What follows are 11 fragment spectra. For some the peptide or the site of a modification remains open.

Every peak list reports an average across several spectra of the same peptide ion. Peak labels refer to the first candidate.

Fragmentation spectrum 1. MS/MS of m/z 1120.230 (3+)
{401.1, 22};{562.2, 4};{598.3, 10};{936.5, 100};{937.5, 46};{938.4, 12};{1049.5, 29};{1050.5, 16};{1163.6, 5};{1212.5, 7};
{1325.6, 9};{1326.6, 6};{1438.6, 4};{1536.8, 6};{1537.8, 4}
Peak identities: 401.1 -> y3 +PER, 936.5 -> y8, 1049.5 -> y9 +I, 1536.8 -> y14, 1212.5 -> b11, 1325.6 -> b12 +L, 1438.6 -> b13 +I, 937.5 -> y8 isotope, 1050.5 -> y9 isotope, 1537.8 -> y14 isotope
Possible identities:
1) YM(+15.99)GPLEAVDYGLIDGVIDGDSIIPLEPVPER, fairly high, 90%
Calculated mass: 3357.6690 Da

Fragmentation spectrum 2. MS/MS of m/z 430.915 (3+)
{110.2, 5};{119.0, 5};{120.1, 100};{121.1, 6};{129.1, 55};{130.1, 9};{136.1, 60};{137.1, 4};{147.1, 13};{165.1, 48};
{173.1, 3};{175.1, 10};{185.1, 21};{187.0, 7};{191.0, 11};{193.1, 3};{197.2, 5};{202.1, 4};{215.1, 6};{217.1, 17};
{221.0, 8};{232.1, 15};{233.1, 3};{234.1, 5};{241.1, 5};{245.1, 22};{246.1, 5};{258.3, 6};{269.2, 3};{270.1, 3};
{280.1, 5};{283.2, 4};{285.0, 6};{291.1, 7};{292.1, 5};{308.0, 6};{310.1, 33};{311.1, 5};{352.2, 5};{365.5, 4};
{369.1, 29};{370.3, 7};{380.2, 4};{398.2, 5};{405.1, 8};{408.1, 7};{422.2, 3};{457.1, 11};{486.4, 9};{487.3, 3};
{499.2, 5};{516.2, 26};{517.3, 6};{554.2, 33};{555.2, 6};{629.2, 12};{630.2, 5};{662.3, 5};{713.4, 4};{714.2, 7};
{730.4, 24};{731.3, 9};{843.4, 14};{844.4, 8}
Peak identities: 175.1 -> y1 +R, 232.1 -> y2 +G, 369.1 -> y3 +H, 185.1 -> y3²⁺, 516.2 -> y4 +F, 629.2 -> y5 +L, 730.4 -> y6 +T, 843.4 -> y7 +L, 422.2 -> y7²⁺, 486.4 -> y8²⁺ +K, 221.0 -> b2 +YG, 662.3 -> b6, 215.1 -> y2-NH3, 499.2 -> y4-NH3, 713.4 -> y6-NH3, 193.1 -> a2, 120.1 -> imm(F), 136.1 -> imm(Y), 370.3 -> y3 isotope, 517.3 -> y4 isotope, 630.2 -> y5 isotope, 731.3 -> y6 isotope, 844.4 -> y7 isotope
Possible identities:
1) YGVKLTLFHGR, high, 99%
Calculated mass: 1289.7244 Da
Protein match: Phosphoenolpyruvate carboxylase 1 (PEP1, P04711)
Residues: 631-641

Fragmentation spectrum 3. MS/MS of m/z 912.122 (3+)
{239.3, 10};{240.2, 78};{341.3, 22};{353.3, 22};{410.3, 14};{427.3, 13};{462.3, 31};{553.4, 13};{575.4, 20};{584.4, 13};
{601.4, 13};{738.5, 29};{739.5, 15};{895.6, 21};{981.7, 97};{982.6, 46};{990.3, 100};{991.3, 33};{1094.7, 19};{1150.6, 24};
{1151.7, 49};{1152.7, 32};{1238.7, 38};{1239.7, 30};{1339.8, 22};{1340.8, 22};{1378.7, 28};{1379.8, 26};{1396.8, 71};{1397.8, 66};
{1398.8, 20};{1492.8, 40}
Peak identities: 462.3 -> y4, 575.4 -> y5 +I, 1150.6 -> y9, 1378.7 -> y11 +LD, 1492.8 -> y12 +N, 990.3 -> y16²⁺, 1238.7 -> y21²⁺, 427.3 -> b9²⁺, 240.2 -> b3-H2O, 553.4 -> b6-H2O, 1339.8 -> b13-NH3, 738.5 -> y6 or b8-H2O, 1340.8 -> b13-NH3 isotope, 1379.8 -> y11 isotope
Possible identities:
1) VSAVLTNAPYLLNLDC(+57.02)DHYINNSK, fairly high, 90%
Calculated mass: 2733.3432 Da

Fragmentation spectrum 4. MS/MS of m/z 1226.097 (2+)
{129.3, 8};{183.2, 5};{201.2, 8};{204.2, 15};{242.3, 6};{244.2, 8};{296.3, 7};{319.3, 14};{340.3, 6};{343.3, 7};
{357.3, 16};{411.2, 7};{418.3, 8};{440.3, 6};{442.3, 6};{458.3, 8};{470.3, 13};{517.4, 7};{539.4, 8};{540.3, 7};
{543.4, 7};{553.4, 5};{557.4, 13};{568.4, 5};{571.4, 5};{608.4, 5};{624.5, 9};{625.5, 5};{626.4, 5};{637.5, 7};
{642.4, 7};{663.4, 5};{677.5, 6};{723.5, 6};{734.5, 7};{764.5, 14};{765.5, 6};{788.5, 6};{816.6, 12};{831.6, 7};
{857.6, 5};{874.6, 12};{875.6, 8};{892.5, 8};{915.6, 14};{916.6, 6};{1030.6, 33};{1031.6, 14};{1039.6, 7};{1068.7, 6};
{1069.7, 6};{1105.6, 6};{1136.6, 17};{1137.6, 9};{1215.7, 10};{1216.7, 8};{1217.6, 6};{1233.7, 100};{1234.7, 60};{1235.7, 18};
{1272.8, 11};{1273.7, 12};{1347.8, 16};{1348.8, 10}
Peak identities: 204.2 -> y2 +GK, 319.3 -> y3 +D, 418.3 -> y4 +V, 517.4 -> y5 +V, 677.5 -> y6 +C(+57.02), 764.5 -> y7 +S, 892.5 -> y8 +Q, 1039.6 -> y9 +F, 1136.6 -> y10 +P, 1233.7 -> y11 +P, 1347.8 -> y12 +N, 201.2 -> b2 +VT, 442.3 -> b4 +LQ, 557.4 -> b5 +D, 1215.7 -> y11-H2O, 608.4 -> y11-H2O²⁺, 183.2 -> b2-H2O, 296.3 -> b3-H2O, 539.4 -> b5-H2O, 723.5 -> b7-H2O, 642.4 -> a6, 765.5 -> y7 isotope, 1137.6 -> y10 isotope, 1234.7 -> y11 isotope, 1348.8 -> y12 isotope
Possible identities:
1) VTLQDLADTFNPPFQSC(+57.02)VVDGK, high, 99%
Calculated mass: 2450.1788 Da

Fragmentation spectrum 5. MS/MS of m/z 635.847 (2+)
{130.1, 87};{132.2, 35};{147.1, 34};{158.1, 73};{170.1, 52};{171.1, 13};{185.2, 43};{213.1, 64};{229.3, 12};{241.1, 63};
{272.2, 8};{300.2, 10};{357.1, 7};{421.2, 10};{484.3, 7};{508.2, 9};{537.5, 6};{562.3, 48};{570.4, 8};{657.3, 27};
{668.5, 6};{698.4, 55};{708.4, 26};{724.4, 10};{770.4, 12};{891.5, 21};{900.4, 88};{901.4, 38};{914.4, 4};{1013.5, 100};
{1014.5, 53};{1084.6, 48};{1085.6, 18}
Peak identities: 147.1 -> y1 +K, 698.4 -> y6, 900.4 -> y8 +SD, 1013.5 -> y9 +L, 1084.6 -> y10 +A, 357.1 -> y3-H2O, 668.5 -> b6-H2O, 901.4 -> y8 isotope, 1014.5 -> y9 isotope, 1085.6 -> y10 isotope
Possible identities:
1) WALSDIPIMPK, high, 99%
Calculated mass: 1269.6791 Da

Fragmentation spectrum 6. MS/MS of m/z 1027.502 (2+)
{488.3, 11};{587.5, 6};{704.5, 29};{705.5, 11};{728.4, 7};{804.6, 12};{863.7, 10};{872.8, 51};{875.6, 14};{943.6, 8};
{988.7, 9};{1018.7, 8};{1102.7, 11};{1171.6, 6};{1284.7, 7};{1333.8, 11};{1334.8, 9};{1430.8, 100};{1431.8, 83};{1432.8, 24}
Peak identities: 488.3 -> y4, 704.5 -> y6 +TD, 1102.7 -> y10, 1333.8 -> y13 +GSS, 1430.8 -> y14 +P, 872.8 -> y17²⁺ +PSE, 1171.6 -> y11-H2O, 863.7 -> y17-H2O²⁺, 1018.7 -> p-H2O²⁺, 705.5 -> y6 isotope, 1334.8 -> y13 isotope, 1431.8 -> y14 isotope
Possible identities:
1) YFPSEPGSSDIAVTDDLLK, fairly high, 90%
Calculated mass: 2052.9892 Da

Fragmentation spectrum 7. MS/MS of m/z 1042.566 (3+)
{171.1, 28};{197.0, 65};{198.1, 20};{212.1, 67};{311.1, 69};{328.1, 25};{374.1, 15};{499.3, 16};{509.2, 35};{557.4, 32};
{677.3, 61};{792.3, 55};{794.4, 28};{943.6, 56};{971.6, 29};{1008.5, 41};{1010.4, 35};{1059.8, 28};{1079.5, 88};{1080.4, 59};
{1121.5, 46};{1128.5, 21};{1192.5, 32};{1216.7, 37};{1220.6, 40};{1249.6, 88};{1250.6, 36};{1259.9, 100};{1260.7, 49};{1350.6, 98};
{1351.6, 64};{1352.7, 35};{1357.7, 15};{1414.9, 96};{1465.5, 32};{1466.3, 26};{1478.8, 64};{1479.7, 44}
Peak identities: 677.3 -> y6, 792.3 -> y7 +D, 1079.5 -> y10 +TAD, 1192.5 -> y11 +I, 1249.6 -> y12 +G, 1350.6 -> y13 +T, 1478.8 -> y14 +K, 1059.8 -> y20²⁺, 1259.9 -> y24²⁺, 1414.9 -> y27²⁺ +PNV, 943.6 -> y27³⁺, 1465.5 -> y28²⁺ +T, 509.2 -> b5, 794.4 -> b8 +VSV, 1008.5 -> b10 +VD, 1121.5 -> b11 +L, 1220.6 -> b12 +V, 197.0 -> b2 or y3²⁺, 971.6 -> y28-NH3³⁺ or y28-H2O³⁺, 1080.4 -> y10 isotope, 1250.6 -> y12 isotope, 1351.6 -> y13 isotope, 1479.7 -> y14 isotope
Possible identities:
1) VPTPNVSVVDLVINTVKTGITADDVNAAFR, high, 99%
Calculated mass: 3124.6768 Da

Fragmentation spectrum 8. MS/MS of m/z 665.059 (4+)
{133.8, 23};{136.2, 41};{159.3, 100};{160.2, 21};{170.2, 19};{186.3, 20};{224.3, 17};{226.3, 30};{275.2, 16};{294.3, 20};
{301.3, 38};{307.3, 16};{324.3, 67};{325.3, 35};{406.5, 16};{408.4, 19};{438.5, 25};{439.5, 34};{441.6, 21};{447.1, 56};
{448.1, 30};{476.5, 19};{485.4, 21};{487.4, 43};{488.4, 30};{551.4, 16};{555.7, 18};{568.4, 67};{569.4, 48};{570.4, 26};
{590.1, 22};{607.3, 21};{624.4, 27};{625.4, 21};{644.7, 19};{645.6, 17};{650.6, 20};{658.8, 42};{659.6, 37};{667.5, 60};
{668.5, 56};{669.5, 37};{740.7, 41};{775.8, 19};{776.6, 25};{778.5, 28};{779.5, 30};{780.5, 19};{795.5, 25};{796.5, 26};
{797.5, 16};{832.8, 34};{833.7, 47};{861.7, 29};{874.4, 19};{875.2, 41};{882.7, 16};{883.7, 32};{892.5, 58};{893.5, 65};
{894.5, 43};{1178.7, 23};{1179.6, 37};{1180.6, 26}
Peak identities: 294.3 -> y2 +FK, 408.4 -> y3 +N, 568.4 -> y4 +C(+57.02), 667.5 -> y5 +V, 795.5 -> y6 +Q, 892.5 -> y7 +P, 1179.6 -> y10 +AN(+0.98)T, 740.7 -> y12²⁺ +HY, 324.3 -> b2 +WH, 487.4 -> b3 +Y, 624.4 -> b4 +H, 441.6 -> b6²⁺ +WA, 1178.7 -> b9 +SPL, 658.8 -> b10²⁺ +H, 439.5 -> b10³⁺, 775.8 -> b12²⁺ +YA, 832.8 -> b13²⁺ +N(+0.98), 555.7 -> b13³⁺, 883.7 -> b14²⁺ +T, 551.4 -> y4-NH3, 778.5 -> y6-NH3, 136.2 -> imm(Y), 159.3 -> imm(W), 1180.6 -> y10 isotope
Possible identities:
1) WHYHWASPLHYAN(+0.98)TPQVC(+57.02)NFK, medium, 65%
2) WHYHWASPLHYANTPQ(+0.98)VC(+57.02)NFK, very low, 25%
3) WHYHWASPLHYANTPQVC(+57.02)N(+0.98)FK, very low, 5%
Localization is not certain.

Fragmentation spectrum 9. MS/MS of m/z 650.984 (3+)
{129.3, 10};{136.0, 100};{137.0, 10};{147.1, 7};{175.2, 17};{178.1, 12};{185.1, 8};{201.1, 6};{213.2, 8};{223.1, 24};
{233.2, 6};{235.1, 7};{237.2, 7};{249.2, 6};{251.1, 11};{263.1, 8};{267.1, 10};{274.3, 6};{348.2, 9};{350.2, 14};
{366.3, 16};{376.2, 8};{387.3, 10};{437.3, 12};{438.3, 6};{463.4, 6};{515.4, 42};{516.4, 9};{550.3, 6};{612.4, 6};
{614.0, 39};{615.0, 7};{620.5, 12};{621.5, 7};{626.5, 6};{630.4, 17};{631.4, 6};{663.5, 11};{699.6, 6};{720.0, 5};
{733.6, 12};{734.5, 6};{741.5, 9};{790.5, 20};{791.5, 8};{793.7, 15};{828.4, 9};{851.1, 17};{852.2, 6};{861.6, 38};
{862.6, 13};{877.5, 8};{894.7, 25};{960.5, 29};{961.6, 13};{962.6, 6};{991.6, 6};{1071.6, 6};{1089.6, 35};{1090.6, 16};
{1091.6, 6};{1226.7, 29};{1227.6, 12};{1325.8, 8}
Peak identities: 175.2 -> y1 +R, 274.3 -> y2 +V, 387.3 -> y3 +L, 515.4 -> y5 +GA, 630.4 -> y6 +D, 790.5 -> y7 +C(+57.02), 861.6 -> y8 +A, 960.5 -> y9 +V, 1089.6 -> y10 +E, 1226.7 -> y11 +H, 614.0 -> y11²⁺, 1325.8 -> y12 +V, 663.5 -> y12²⁺, 720.0 -> y13²⁺ +I, 793.7 -> y14²⁺ +F, 851.1 -> y15²⁺ +D, 894.7 -> y16²⁺ +S, 251.1 -> b2 +YS, 366.3 -> b3 +D, 626.5 -> b5 +FI, 991.6 -> b8 +VHE, 612.4 -> y6-H2O, 1071.6 -> y10-H2O, 233.2 -> b2-H2O, 348.2 -> b3-H2O, 223.1 -> a2, 136.0 -> imm(Y), 516.4 -> y5 isotope, 631.4 -> y6 isotope, 791.5 -> y7 isotope, 862.6 -> y8 isotope, 961.6 -> y9 isotope, 1227.6 -> y11 isotope
Possible identities:
1) YSDFIVHEVAC(+57.02)DGALVR, high, 99%
Calculated mass: 1949.9305 Da

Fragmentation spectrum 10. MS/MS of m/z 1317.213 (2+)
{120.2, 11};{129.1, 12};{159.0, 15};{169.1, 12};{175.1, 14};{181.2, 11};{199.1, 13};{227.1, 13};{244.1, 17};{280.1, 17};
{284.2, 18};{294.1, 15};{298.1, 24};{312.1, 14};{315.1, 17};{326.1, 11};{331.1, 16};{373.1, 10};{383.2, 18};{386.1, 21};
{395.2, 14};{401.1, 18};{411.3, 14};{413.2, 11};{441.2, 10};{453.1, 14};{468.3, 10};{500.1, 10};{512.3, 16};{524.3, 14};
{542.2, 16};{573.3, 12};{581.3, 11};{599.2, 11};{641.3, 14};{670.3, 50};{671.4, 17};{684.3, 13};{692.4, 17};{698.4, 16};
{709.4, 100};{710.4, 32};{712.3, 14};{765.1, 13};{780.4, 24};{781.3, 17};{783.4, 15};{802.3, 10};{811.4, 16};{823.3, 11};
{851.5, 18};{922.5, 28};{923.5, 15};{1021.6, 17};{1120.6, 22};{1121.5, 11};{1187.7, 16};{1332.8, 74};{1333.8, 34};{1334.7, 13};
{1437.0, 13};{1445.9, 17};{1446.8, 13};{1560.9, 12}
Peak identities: 175.1 -> y1 +R, 331.1 -> y3 +GV, 709.4 -> y7, 780.4 -> y8 +A, 851.5 -> y9 +A, 922.5 -> y10 +A, 1021.6 -> y11 +V, 1120.6 -> y12 +V, 1332.8 -> y14 +PD, 1445.9 -> y15 +L, 1560.9 -> y16 +D, 298.1 -> b3 +VPT, 411.3 -> b4 +I, 512.3 -> b5 +T, 641.3 -> b6 +E, 698.4 -> b7 +G, 811.4 -> b8 +I, 692.4 -> y7-NH3, 280.1 -> b3-H2O, 169.1 -> a2, 383.2 -> a4, 670.3 -> a7, 783.4 -> a8, 120.2 -> imm(F), 710.4 -> y7 isotope, 923.5 -> y10 isotope, 1121.5 -> y12 isotope, 1333.8 -> y14 isotope, 1446.8 -> y15 isotope
Possible identities:
1) VPTITEGIN(+0.98)FDLPDVVAAAPPIAGVR, high, 99%
Calculated mass: 2632.4112 Da

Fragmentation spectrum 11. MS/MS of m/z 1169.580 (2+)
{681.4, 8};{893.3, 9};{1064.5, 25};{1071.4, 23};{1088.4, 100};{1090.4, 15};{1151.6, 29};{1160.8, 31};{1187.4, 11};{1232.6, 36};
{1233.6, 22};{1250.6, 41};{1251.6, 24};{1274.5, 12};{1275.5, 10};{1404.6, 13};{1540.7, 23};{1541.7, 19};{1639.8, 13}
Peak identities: 1088.4 -> y10, 1187.4 -> y11 +V, 1274.5 -> y12 +S, 1540.7 -> y14 +HE, 1639.8 -> y15 +V, 1064.5 -> b10, 1151.6 -> b11 +S, 1250.6 -> b12 +V, 1071.4 -> y10-NH3, 681.4 -> b7-H2O, 1232.6 -> b12-H2O, 1160.8 -> p-H2O²⁺, 1251.6 -> b12 isotope, 1275.5 -> y12 isotope, 1541.7 -> y14 isotope
Possible identities:
1) VTTIGNIVHESVPVSDDEANNK, low, 60%
2) something else, low, 40%

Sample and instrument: Taxon: Zea mays. The method of fragmentation was HCD. Fragment m/z values are accurate only to about 0.5.